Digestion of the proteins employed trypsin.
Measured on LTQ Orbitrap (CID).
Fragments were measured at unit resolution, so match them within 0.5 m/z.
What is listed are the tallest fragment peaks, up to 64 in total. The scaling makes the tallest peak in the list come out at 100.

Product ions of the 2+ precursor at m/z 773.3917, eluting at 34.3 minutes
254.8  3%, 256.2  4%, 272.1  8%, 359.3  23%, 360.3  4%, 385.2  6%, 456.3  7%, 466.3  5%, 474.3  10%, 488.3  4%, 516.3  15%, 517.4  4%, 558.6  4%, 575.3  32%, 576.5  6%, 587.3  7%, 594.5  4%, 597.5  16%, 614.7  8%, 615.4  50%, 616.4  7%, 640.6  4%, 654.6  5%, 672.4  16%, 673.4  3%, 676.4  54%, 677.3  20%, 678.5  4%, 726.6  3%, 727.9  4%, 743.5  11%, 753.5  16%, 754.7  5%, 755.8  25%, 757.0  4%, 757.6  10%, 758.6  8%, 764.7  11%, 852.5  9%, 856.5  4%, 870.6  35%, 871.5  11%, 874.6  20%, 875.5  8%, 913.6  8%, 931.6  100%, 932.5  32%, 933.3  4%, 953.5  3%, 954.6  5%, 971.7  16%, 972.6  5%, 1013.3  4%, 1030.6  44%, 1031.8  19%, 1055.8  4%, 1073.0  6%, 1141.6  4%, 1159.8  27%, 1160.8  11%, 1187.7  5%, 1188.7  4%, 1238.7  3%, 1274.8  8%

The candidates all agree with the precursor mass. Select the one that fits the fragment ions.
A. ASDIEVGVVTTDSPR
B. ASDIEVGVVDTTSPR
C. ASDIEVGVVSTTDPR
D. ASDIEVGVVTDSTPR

Option A, ASDIEVGVVTTDSPR.

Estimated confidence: 0.99
Peak assignments: 272.1 [y2+], 359.3 [y3+], 474.3 [y4+], 575.3 [y5+], 676.4 [y6+], 874.6 [y8+], 931.6 [y9+], 1030.6 [y10+], 1159.8 [y11+], 516.3 [b5+], 615.4 [b6+], 672.4 [b7+], 870.6 [b9+], 971.7 [b10+], 1187.7 [b12+], 1274.8 [b13+], 456.3 [y4-H2O+], 856.5 [y8-H2O+], 913.6 [y9-H2O+], 1141.6 [y11-H2O+], 256.2 [b3-H2O+], 597.5 [b6-H2O+], 753.5 [b8-H2O+], 852.5 [b9-H2O+], 953.5 [b10-H2O+], 954.6 [b10-NH3+], 488.3 [a5+], 587.3 [a6+], 743.5 [a8+], 764.7 [precursor-H2O++], 360.3 [y3+ iso1], 517.4 [b5+ iso1], 576.5 [y5+ iso1], 616.4 [b6+ iso1], 673.4 [b7+ iso1], 677.3 [y6+ iso1], 871.5 [b9+ iso1], 875.5 [y8+ iso1], 932.5 [y9+ iso1], 972.6 [b10+ iso1], 1031.8 [y10+ iso1], 1160.8 [y11+ iso1], 1188.7 [b12+ iso1]